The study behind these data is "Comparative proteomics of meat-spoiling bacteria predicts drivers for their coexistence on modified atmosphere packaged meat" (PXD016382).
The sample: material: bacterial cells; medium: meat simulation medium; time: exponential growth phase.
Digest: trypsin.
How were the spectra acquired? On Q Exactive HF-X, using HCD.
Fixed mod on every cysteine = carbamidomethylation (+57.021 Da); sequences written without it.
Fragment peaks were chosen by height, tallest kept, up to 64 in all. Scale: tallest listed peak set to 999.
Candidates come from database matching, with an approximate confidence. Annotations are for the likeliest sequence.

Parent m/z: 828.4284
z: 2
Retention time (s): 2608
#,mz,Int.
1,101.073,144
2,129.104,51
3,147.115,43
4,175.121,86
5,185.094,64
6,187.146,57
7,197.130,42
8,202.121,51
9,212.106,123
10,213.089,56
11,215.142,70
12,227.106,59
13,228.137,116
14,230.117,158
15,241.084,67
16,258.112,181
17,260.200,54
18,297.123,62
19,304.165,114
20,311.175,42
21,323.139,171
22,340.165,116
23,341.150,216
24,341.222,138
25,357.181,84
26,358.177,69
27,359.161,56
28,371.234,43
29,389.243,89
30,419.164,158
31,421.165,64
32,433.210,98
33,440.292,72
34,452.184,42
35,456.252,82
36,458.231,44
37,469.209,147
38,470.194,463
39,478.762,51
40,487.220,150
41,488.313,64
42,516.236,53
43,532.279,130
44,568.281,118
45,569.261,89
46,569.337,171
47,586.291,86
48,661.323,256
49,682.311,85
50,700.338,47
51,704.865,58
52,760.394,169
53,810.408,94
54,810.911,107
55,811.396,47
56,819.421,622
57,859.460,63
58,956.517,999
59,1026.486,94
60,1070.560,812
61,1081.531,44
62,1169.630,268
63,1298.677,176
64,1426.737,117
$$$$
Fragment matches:
y1 +R: 175.121
y2 +E: 304.165
y3 +E: 433.210
y4 +V: 532.279
y5 +E: 661.323
y6 +V: 760.394
y7 +V: 859.460
y8 +P: 956.517
y8++: 478.762
y9 +N: 1070.560
y10 +V: 1169.630
y11 +E: 1298.677
y12 +Q: 1426.737
b2 +QT: 230.117
b3 +Q: 358.177
b4 +E: 487.220
b5 +V: 586.291
b6 +N: 700.338
y12-H2O++: 704.865
b2-H2O: 212.106
b2-NH3: 213.089
b3-H2O: 340.165
b3-NH3: 341.150
b4-H2O: 469.209
b4-NH3: 470.194
b5-H2O: 568.281
b5-NH3: 569.261
a1: 101.073
a2: 202.121
prec-H2O++: 819.421
int PV: 197.130
int QE: 258.112
int VNP: 311.175
int QEV: 357.181
int TQE: 359.161
int TQEV: 458.231
Sequence: QTQEVNPVVEVEER
How sure: secure, 99%
Mods: none
Precursor error: +15.7 ppm
Share of listed intensity explained: 74%
Bond coverage: 12 of 13
Taxon: Carnobacterium maltaromaticum
Order taken from the database: Q1-T2